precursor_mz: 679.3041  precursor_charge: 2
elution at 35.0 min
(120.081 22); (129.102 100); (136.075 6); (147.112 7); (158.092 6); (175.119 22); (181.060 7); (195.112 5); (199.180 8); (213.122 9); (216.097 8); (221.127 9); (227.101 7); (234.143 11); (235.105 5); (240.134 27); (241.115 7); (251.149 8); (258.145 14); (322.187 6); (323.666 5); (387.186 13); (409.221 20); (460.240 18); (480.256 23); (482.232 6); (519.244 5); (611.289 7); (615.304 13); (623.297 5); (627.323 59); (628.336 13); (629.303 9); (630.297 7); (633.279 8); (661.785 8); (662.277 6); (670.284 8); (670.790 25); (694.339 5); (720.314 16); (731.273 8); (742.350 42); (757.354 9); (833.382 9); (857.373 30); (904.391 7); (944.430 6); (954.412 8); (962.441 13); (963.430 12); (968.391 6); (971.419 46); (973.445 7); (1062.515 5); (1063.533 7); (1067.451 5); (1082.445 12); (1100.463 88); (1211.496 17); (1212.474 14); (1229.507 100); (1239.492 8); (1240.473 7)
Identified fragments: 175.119 = y1 +R; 322.187 = y2 +F; 409.221 = y3 +S; 480.256 = y4 +A; 627.323 = y5 +F; 742.350 = y6 +D; 857.373 = y7 +D; 971.419 = y8 +N; 1100.463 = y9 +E; 1229.507 = y10 +E; 258.145 = b2 +KE; 387.186 = b3 +E; 731.273 = b6 +NDD; 158.092 = y1-NH3; 1082.445 = y9-H2O; 1211.496 = y10-H2O; 1212.474 = y10-NH3; 240.134 = b2-H2O; 241.115 = b2-NH3; 670.790 = parent-NH3^2; 235.105 = SF internal; 120.081 = Imm-F
Top hit: KEENDDFASFR, confident, 99%
Mods: none | Elemental formula: C58H84N16O22 | Share of listed intensity explained: 58% | Backbone bonds with an ion: 10 of 10 | Protein match: Histidine-rich glycoprotein (HRG, P04196) | Taxon: Homo sapiens | Precursor neutral mass: 1356.594 Da | Cleavage: one end was not made by the enzyme

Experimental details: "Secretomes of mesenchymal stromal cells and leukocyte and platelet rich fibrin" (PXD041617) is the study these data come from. Organism: Homo sapiens. Proteolysis: trypsin. Peptides were fragmented with HCD and the spectra were recorded on LTQ Orbitrap Elite.